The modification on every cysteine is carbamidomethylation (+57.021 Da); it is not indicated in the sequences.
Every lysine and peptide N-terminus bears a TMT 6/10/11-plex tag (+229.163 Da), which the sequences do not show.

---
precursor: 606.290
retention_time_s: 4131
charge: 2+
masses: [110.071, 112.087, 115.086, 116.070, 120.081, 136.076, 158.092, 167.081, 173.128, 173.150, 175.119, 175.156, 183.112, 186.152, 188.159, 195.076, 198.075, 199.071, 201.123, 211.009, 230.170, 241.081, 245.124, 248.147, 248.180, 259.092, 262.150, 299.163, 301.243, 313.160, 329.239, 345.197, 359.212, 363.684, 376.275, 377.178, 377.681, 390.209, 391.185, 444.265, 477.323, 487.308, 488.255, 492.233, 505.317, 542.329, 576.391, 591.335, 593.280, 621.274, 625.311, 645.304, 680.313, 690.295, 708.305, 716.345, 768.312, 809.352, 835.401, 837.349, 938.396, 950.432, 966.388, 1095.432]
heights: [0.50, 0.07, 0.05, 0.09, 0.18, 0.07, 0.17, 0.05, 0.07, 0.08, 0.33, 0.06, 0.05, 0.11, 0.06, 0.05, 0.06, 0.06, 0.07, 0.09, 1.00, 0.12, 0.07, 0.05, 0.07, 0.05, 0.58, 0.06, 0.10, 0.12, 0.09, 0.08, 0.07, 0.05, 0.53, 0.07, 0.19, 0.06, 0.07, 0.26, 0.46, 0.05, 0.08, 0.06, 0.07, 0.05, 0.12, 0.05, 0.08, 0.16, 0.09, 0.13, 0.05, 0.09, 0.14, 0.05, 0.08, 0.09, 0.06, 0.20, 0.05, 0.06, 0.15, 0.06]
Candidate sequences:
1) VN(+0.98)FEDDSR (very high)
Modifications: deamidation on N2; Molecular formula: C48[13C]4H79N12[15N]O20; Calculated mass: 1210.5669 Da; Explained intensity: 38%; Observed mass: 1210.565 Da; Stretches of unproven order: E4-D5
Interpreted peaks:
112.087 imm R-NH3
120.081 imm F
158.092 y1-NH3
175.119 y1
230.170 cleaved tag
245.124 y2-NH3
262.150 y2
301.243 a1
329.239 b1
377.178 y3
444.265 b2
591.335 b3
768.312 y6
835.401 b5
950.432 b6

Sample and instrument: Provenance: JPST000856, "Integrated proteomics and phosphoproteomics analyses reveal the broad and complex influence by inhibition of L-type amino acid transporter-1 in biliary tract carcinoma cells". The origin of the sample is Homo sapiens. Recorded for this sample: strain: HuCCT1; material: biliary tract cancer cells; extract: whole proteome. The sample was digested using trypsin. Mass spectrometer used: Q Exactive.